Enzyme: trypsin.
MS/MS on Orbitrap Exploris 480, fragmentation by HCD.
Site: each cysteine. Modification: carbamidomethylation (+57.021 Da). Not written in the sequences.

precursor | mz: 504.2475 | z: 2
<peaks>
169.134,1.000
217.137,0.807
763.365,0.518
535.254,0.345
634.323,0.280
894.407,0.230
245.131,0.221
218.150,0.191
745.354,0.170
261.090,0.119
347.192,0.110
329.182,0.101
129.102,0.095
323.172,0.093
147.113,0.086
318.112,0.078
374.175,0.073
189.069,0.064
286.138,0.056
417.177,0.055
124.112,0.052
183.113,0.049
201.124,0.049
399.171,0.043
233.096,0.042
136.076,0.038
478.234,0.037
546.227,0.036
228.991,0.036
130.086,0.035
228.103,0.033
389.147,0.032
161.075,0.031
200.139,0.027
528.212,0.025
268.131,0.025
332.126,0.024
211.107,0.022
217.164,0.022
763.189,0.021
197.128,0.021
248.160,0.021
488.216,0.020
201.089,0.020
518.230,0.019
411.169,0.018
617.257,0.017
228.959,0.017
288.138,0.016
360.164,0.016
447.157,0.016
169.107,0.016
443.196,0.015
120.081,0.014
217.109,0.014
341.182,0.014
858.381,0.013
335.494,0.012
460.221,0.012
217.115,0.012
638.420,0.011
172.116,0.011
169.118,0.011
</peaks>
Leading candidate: LMEVGMEAK
ID confidence: 99%
Formula: C42H74N10O14S2
Calculated monoisotopic mass: 1006.4827 Da
Error: -2.3 ppm
Matched intensity: 68%
Measured neutral mass: 1006.480 Da
Order taken from the database: none
What each peak is:
y1 147.113
y2 218.150
y3 347.192
y4 478.234
y5 535.254
y5^2+ 268.131
y6 634.323
y7 763.365
y8 894.407
b2 245.131
b3 374.175
y1-H2O 129.102
y1-NH3 130.086
y2-H2O 200.139
y2-NH3 201.124
y3-H2O 329.182
y4-H2O 460.221
y5-NH3 518.230
y7-H2O 745.354
a2 217.137
internal GM-CO 161.075
internal GM 189.069
internal EA 201.089
internal ME-CO 233.096
internal ME 261.090
internal EVG 286.138
internal VGM 288.138
internal GME 318.112
internal MEA 332.126
internal GMEA 389.147